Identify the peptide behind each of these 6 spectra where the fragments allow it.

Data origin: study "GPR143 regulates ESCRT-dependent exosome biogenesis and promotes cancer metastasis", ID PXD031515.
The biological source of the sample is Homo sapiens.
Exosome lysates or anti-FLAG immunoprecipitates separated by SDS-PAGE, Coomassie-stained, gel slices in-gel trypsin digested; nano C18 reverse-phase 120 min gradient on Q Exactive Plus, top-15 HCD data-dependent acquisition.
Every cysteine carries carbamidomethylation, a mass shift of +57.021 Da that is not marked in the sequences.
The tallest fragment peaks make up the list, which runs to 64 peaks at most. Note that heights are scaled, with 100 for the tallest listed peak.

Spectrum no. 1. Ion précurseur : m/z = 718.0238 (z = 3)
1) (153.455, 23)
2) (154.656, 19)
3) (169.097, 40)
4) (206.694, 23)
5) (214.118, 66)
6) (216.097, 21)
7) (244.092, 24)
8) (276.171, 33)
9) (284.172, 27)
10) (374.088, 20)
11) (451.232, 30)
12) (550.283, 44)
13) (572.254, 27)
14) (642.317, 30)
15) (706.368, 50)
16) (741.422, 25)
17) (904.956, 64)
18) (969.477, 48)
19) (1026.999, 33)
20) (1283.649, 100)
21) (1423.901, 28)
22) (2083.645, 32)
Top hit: none found

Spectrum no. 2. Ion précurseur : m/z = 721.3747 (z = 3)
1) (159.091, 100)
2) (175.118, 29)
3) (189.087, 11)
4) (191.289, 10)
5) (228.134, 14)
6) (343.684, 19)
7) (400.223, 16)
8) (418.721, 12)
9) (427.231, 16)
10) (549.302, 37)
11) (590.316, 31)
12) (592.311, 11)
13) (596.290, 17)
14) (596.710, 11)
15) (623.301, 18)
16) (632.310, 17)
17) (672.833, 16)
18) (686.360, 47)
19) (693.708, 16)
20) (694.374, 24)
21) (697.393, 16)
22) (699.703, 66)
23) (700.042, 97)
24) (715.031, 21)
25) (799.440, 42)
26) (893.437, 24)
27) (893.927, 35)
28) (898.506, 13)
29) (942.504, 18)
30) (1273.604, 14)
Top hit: no confident match

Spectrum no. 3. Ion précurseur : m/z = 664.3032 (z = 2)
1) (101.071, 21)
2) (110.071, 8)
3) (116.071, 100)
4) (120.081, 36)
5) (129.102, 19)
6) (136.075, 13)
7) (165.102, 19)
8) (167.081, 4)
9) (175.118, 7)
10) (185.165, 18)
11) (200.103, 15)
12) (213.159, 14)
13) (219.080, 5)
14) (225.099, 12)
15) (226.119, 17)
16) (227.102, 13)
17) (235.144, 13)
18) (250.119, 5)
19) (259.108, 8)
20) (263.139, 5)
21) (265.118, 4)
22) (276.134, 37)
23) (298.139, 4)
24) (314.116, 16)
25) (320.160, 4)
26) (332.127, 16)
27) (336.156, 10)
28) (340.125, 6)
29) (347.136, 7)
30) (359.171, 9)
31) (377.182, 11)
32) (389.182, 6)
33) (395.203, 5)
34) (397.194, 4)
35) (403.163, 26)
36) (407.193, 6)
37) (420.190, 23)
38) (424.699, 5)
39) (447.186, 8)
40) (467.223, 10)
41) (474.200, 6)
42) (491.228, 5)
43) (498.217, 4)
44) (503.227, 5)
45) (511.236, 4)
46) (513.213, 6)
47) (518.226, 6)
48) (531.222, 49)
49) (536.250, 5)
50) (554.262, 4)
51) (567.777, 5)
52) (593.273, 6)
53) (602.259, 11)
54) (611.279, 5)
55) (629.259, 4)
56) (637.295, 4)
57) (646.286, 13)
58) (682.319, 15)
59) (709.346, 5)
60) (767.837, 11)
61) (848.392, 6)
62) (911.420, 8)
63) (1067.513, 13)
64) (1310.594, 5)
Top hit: none found

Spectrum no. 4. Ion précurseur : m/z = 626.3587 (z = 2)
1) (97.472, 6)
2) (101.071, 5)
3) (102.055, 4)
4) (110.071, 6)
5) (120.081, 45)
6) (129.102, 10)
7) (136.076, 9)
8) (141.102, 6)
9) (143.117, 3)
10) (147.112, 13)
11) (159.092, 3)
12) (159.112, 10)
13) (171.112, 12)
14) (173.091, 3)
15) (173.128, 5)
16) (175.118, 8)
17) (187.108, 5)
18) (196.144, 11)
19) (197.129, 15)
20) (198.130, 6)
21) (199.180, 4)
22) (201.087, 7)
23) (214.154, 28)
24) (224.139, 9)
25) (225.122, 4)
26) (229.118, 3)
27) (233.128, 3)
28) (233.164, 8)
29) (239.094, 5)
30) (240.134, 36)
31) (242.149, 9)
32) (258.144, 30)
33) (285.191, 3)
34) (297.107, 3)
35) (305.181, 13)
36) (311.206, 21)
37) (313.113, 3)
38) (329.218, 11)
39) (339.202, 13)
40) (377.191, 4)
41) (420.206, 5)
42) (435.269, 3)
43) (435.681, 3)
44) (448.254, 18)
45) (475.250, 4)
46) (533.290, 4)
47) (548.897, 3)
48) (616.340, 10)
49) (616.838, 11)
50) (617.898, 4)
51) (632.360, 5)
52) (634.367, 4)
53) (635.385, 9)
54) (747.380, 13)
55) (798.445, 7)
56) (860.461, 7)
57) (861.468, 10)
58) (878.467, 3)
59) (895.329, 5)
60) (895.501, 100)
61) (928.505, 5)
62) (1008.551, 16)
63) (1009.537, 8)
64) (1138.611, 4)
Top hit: unknown

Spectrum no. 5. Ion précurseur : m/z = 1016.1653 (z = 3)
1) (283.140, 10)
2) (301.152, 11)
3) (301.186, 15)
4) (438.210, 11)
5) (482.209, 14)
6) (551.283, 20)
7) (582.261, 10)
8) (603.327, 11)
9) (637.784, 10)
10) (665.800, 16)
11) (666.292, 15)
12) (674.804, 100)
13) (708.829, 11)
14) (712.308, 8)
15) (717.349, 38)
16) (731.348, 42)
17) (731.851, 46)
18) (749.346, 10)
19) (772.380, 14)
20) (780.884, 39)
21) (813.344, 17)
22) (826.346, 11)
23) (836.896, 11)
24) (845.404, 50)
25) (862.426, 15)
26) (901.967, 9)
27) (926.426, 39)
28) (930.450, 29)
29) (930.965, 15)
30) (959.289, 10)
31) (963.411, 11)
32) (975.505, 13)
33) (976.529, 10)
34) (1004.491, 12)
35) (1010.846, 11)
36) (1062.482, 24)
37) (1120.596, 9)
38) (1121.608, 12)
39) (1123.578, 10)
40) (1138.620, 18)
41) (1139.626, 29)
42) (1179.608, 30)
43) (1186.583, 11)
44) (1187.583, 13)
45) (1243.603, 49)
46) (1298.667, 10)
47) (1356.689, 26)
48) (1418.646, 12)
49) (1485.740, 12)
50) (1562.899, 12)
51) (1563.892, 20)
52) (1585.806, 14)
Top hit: NSVHSWDHVTQGLVELGFILM(ox)DSYGPK with an M+1 precursor, firm, 99%
Monoisotopic mass: 3044.4702 Da; Bonds covered: 16 of 26; Order taken from the database: N1-V3, S5-D7, Q11-G12, F18-I19, M21-D22, S23-Y24, G25-K27
Explained peaks: 674.804 -> b12++, 845.404 -> b15++, 1243.603 -> y11, 731.851 -> b13++ isotope, 731.348 -> b13++, 926.426 -> y8, 780.884 -> b14++, 1179.608 -> y11-CH4SO, 930.450 -> b17++, 1356.689 -> y12, 1062.482 -> b9, 551.283 -> y5, 813.344 -> y7, 665.800 -> b12-H2O++, 862.426 -> y8-CH4SO, 301.186 -> y3, 930.965 -> b17++ isotope, 666.292 -> b12-H2O++ isotope, 772.380 -> b14-NH3++, 482.209 -> b8++, 975.505 -> y9-CH4SO, 1187.583 -> y10 isotope, 1485.740 -> y13, 836.896 -> b15-NH3++, 301.152 -> b3, 826.346 -> b7, 438.210 -> b4, 1186.583 -> y10, 963.411 -> b8, 582.261 -> b10++, 283.140 -> b3-H2O, 637.784 -> b11-NH3++, 749.346 -> y7-CH4SO

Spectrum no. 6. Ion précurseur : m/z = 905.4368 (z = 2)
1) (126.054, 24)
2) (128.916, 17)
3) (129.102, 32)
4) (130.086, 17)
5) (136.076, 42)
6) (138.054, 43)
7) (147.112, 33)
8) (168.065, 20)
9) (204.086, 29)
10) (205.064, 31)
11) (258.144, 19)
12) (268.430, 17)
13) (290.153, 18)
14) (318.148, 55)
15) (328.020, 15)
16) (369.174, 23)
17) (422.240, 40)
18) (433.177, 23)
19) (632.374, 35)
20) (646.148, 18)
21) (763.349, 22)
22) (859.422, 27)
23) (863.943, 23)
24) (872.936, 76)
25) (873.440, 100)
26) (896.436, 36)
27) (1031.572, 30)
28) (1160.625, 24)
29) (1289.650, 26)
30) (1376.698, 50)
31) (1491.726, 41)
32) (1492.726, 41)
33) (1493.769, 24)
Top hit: M(ox)GLDSEEGWRPLFQK with an M+1 precursor, firm, 99%
Monoisotopic mass: 1807.8563 Da; Bonds covered: 9 of 14; Order taken from the database: M1-G2, G8-R10, P11-L12, F13-Q14
Explained peaks: 873.440 -> p-CH4SO++ isotope, 872.936 -> p-CH4SO++, 318.148 -> b3, 1376.698 -> y11, 1492.726 -> y12 isotope, 1491.726 -> y12, 422.240 -> y3, 896.436 -> p-NH3++, 632.374 -> y5, 147.112 -> y1, 129.102 -> y1-H2O, 205.064 -> b2, 1031.572 -> y8, 1289.650 -> y10, 1160.625 -> y9, 369.174 -> b4-CH4SO, 433.177 -> b4, 258.144 -> y2-NH3, 290.153 -> a3, 130.086 -> y1-NH3